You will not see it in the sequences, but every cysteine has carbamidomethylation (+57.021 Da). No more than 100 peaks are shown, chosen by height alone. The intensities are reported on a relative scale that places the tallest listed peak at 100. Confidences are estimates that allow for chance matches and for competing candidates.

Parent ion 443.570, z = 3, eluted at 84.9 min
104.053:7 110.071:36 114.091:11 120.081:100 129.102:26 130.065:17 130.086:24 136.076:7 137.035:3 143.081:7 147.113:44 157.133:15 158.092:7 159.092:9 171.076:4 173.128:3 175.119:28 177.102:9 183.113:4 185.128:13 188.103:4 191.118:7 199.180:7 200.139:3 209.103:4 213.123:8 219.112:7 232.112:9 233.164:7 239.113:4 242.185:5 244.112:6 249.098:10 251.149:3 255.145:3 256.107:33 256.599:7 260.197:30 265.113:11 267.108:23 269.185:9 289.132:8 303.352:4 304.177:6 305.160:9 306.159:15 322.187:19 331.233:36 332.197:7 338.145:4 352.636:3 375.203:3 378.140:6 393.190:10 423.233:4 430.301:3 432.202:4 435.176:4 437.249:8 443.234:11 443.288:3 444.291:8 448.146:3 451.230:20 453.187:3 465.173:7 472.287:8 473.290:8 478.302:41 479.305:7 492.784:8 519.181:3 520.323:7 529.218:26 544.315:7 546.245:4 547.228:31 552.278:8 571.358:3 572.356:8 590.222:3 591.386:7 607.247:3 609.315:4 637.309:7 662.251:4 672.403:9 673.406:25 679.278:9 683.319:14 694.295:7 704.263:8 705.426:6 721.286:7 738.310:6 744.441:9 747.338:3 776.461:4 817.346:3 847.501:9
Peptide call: NTEHAANLFALK (very high, 99%)
PTMs: none; Formula: C59H93N17O18; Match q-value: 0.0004; Neutral mass: 1327.688 Da
Peaks accounted for:
  147.113 y_1
  260.197 y_2
  331.233 y_3
  478.302 y_4
  591.386 y_5
  705.426 y_6
  776.461 y_7
  847.501 y_8
  492.784 y_9++
  738.310 b_7
  129.102 y_1-H2O
  130.086 y_1-NH3
  242.185 y_2-H2O
  465.173 b_4-NH3
  607.247 b_6-NH3
  721.286 b_7-NH3
  188.103 a_2
  332.197 internal LFA
  338.145 internal EHA
  375.203 internal NLF
  110.071 immonium H
  120.081 immonium F
  479.305 y_4 isotope

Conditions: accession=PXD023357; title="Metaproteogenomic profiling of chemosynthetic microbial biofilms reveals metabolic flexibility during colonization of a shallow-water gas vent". Experimental condition: organism: microbial mat metagenome (Epsilon- and Gammaproteobacteria); material: filamentous microbial biofilm; setting: shallow-water marine gas vent, about 3 m depth; extract: total protein, Laemmli buffer and urea, in-gel trypsin digest; method: label-free nanoLC-MS/MS, C18, Q Exactive HF, data-dependent acquisition. The peptides come from proteins digested with trypsin.